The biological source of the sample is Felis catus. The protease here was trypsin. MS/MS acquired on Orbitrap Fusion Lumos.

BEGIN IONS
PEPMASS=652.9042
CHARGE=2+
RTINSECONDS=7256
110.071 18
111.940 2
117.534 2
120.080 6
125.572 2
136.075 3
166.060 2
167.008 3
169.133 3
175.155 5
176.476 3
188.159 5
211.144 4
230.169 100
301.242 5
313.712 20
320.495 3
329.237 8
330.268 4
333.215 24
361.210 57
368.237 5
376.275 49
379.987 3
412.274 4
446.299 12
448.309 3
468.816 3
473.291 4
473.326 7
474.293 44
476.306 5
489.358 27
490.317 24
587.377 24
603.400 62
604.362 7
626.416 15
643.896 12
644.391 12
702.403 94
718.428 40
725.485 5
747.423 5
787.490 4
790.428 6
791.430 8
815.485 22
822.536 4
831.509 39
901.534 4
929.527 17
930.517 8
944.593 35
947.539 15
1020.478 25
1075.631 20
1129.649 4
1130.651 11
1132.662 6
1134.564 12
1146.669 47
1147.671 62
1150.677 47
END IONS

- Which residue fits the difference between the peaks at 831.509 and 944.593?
  The distance between the peaks is 113.084, which fits the residue mass of leucine or isoleucine (L/I), 113.084.

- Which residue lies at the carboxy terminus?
  That is lysine (K).

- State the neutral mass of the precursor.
  Neutral mass: 1303.794 Da; formula: (m/z − 1.00728) × 2.

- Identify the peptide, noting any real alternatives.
  [TMT6plex]-MLLDLNK[TMT6plex]
Est. probability: 0.99
Close rivals: none found

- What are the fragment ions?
  230.169 [tag ion]; 333.215 [a(1)]; 361.210 [b(1)]; 376.275 [y(1)]; 446.299 [a(2)]; 473.291 [y(2)-NH3]; 474.293 [b(2)]; 490.317 [y(2)]; 587.377 [b(3)]; 603.400 [y(3)]; 643.896 [prec-H2O++]; 644.391 [prec-NH3++]; 702.403 [b(4)]; 718.428 [y(4)]; 787.490 [a(5)]; 815.485 [b(5)]; 831.509 [y(5)]; 901.534 [a(6)]; 929.527 [b(6)]; 944.593 [y(6)]

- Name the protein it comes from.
  Trifunctional enzyme subunit beta, mitochondrial (HADHB, A0ABI7XL76), residues 217 to 223.